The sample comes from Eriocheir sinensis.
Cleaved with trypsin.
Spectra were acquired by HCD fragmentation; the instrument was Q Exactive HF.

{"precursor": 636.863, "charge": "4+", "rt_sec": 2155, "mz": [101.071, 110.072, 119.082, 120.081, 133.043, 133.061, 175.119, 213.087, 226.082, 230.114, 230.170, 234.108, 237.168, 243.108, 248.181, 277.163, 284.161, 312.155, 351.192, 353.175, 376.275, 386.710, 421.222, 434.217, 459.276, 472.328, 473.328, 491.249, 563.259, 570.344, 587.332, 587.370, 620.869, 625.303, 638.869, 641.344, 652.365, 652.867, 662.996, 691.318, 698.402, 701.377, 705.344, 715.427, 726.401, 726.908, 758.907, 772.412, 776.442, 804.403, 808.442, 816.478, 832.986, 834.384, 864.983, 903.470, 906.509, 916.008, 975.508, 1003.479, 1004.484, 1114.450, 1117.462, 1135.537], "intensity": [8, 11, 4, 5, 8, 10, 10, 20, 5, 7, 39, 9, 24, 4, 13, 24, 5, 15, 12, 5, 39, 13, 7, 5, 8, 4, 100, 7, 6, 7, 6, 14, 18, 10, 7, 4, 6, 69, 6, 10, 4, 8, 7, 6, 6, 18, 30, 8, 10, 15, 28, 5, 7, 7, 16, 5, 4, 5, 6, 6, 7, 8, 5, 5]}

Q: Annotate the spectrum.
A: 376.275: y1+, 473.328: y2+, 237.168: y2++, 587.370: y3+, 715.427: y4+, 816.478: y5+, 491.249: b2+, 705.344: b4+, 834.384: b5+, 652.867: b7++, 758.907: b9++, 808.442: b10++, 864.983: b11++, 570.344: y3-NH3+, 698.402: y4-NH3+, 641.344: b4-CH4SO+, 906.509: b12-H2O++, 213.087: internal PD, 230.114: internal TQ, 243.108: internal QN, 312.155: internal PDV, 101.071: imm(Q), 230.170: whole tag

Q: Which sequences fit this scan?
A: {"(tmt)-NM(ox)VDELK(tmt)PDVITQNPK(tmt)": "firm, 99%"}

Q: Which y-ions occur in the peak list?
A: y1, y2, y3, y4 and y5.

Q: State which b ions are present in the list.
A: b2, b4, b5, b7, b9, b10 and b11.

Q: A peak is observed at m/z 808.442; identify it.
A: What appears at m/z 808.442 is b10++, namely the first 10 residues (NMVDELKPDV), charge 2+.

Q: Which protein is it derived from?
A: Small ribosomal subunit protein RACK1 (A0A0N9EIN2), residues 265 to 280.